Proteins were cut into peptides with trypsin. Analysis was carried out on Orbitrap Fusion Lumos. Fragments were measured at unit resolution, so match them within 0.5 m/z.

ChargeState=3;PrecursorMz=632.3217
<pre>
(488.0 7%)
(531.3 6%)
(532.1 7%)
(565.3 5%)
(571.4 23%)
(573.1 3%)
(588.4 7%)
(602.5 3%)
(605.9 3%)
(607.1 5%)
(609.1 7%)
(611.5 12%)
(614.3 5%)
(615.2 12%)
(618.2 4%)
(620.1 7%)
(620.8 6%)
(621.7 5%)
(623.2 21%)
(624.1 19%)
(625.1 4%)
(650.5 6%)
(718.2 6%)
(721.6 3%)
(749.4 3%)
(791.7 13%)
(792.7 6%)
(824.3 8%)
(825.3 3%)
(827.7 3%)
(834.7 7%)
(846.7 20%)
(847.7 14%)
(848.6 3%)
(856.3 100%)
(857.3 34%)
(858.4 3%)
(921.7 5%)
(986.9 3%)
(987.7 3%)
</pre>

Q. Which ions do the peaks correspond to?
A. 488.0: y9++ | 571.4: y15+++ | 650.5: y6 | 721.6: b6 | 791.7: y14++ | 834.7: b7 | 846.7: y8 or b15++ | 856.3: y15++ | 921.7: b8

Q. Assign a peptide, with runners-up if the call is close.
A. AIEM(ox)M(ox)LLSKPVTSEEGK (secure)